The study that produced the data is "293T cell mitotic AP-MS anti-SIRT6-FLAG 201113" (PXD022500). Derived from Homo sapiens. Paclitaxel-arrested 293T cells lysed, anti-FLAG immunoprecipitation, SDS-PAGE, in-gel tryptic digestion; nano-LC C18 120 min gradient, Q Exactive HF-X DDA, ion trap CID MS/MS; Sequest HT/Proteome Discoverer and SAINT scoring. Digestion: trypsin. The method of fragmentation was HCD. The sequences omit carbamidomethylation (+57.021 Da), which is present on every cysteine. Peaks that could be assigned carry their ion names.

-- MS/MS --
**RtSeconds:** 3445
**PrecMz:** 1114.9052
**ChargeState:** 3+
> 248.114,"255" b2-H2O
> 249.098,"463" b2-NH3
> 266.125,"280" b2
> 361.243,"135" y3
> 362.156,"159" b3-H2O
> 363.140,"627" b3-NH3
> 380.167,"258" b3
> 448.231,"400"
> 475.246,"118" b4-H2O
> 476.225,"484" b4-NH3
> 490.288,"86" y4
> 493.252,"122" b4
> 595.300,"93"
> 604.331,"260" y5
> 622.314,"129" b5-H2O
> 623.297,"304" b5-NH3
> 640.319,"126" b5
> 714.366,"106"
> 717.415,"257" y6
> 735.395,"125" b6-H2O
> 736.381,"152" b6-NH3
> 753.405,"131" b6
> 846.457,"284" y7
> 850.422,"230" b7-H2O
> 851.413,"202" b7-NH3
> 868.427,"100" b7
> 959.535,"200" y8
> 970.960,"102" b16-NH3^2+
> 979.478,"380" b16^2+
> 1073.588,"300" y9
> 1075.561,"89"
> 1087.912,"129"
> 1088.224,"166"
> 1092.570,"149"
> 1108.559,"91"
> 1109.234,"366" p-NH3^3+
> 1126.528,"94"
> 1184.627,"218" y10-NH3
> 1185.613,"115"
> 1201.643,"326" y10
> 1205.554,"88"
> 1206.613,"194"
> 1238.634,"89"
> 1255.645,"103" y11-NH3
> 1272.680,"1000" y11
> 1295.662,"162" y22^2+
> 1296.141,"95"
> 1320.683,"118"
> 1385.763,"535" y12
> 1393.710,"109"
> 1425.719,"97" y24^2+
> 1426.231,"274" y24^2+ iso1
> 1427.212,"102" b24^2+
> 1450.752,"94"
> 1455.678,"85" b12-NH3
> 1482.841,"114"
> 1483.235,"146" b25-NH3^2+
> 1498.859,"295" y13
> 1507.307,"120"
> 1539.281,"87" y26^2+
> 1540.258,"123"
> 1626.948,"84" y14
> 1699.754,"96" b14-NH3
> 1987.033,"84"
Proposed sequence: QHNIFLDQM[Oxidation]TIDEDKLIAQNLELNETIK
Confidence: 99%
Mods: oxidation on M9; Formula: C145H236N38O50S; Matched intensity: 79%; Cleavages seen: 18 of 27; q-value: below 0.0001; Source protein: Kinesin-like protein KIF11 (KIF11, P52732); Residues: 876-903; Observed mass: 3341.694 Da; Stretches of unproven order: Q1-H2, Q8-D14, T26-K28